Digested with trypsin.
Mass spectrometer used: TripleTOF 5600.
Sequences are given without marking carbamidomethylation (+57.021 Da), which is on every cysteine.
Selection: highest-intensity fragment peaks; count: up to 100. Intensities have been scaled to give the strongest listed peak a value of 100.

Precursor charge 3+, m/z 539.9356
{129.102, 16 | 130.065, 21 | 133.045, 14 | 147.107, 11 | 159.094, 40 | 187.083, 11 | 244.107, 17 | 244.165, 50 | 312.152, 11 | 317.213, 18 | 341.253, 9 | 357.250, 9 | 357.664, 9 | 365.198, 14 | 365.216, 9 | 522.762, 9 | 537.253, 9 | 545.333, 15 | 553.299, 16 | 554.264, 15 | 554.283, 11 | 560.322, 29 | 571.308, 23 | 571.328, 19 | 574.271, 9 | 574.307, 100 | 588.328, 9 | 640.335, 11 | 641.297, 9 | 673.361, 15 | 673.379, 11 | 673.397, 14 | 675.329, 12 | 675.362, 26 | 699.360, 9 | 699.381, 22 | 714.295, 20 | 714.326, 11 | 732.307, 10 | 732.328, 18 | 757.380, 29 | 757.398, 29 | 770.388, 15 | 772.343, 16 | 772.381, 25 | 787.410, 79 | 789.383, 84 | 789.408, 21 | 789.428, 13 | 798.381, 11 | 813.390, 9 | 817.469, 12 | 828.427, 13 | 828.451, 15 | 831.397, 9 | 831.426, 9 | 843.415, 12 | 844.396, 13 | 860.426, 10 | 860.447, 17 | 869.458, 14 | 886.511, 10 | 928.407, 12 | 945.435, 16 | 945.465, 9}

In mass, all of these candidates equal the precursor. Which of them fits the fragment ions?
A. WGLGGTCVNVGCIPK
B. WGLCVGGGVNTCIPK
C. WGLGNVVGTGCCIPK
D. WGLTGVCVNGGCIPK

Which one? A, WGLGGTCVNVGCIPK.

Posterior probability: 0.99
Peak assignments:
129.102 y1-18
159.094 immonium W
244.107 b2
244.165 y2
357.250 y3
554.264 b6-18
574.307 y5
673.379 y6
714.295 b7-18
732.307 b7
770.388 y7-17
787.410 y7
831.397 b8
869.458 y8-17
928.407 b9-17
945.435 b9